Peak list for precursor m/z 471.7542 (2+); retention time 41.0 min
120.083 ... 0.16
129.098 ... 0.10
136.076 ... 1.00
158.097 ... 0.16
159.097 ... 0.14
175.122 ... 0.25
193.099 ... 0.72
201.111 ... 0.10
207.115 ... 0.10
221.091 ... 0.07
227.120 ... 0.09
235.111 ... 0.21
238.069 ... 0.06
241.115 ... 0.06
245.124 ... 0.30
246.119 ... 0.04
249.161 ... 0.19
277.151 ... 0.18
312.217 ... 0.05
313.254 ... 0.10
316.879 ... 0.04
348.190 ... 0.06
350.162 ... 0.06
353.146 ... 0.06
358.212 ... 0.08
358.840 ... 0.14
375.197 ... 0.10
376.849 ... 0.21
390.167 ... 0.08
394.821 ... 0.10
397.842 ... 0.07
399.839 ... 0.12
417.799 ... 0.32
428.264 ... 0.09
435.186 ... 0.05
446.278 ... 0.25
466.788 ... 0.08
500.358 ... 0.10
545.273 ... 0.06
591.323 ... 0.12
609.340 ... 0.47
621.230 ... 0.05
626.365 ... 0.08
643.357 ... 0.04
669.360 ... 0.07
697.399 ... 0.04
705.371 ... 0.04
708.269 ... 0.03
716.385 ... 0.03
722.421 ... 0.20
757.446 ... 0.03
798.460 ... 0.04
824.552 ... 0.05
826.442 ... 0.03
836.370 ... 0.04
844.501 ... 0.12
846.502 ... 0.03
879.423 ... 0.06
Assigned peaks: y1+ = 175.122; y4+ = 446.278; y5+ = 609.340; y6+ = 722.421; b2+ = 221.091; y2-NH3+ = 245.124; y3-NH3+ = 358.212; y4-H2O+ = 428.264; y5-H2O+ = 591.323; a2+ = 193.099; int. YA-CO = 207.115; int. YA = 235.111; Y immonium = 136.076
Best match: GYIYAISR (high)
Molecular formula: C44H67N11O12
Calculated mass: 941.4971 Da
Mass error: -3.4 ppm
Explained intensity: 50%
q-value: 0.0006
Stretches of unproven order: G1-Y2, A5-S7

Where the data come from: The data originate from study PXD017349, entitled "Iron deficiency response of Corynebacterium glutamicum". The sample was prepared from Corynebacterium glutamicum ATCC 13032. Conditions of this sample: strain: ATCC 13032; genotype: wild type; material: cells; medium: glucose minimal medium; time: late exponential phase; treatment: regular iron; dose: 36 µM iron. Proteins were subjected to digestion with trypsin. MS used: TripleTOF 6600.